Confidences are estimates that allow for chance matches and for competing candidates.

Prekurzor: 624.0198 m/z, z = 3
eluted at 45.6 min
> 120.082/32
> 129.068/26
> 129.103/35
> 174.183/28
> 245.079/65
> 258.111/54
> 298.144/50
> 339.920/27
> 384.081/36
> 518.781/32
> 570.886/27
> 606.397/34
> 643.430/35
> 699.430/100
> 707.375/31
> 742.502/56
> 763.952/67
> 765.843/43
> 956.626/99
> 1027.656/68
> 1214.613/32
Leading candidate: EDVEGEALATLVLNKLR
Assignment confidence: 99%
Chemical formula: C81H140N22O28
Calculated monoisotopic mass: 1869.0207 Da
Error: +9.0 ppm
Bonds covered: 9 of 16
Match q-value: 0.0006
Specificity: one end was not made by the enzyme
Peak annotations: 643.430 (y5+) | 742.502 (y6+) | 956.626 (y8+) | 1027.656 (y9+) | 570.886 (y10++) | 606.397 (y11++) | 699.430 (y13++) | 763.952 (y14++) | 245.079 (b2+) | 258.111 (int(GEA))

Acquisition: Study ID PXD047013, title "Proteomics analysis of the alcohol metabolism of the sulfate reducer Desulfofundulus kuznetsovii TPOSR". The biological material was derived from Desulfofundulus sp. TPOSR. Recorded for this sample: strain: TPOSR (DSM 110707); genome: GCF_011393055.1; material: cells; treatment: lactate (20 mM) as electron donor; time: mid-exponential phase. Protein cleavage by trypsin. MS2 spectra: HCD, acquired on Orbitrap Exploris 480.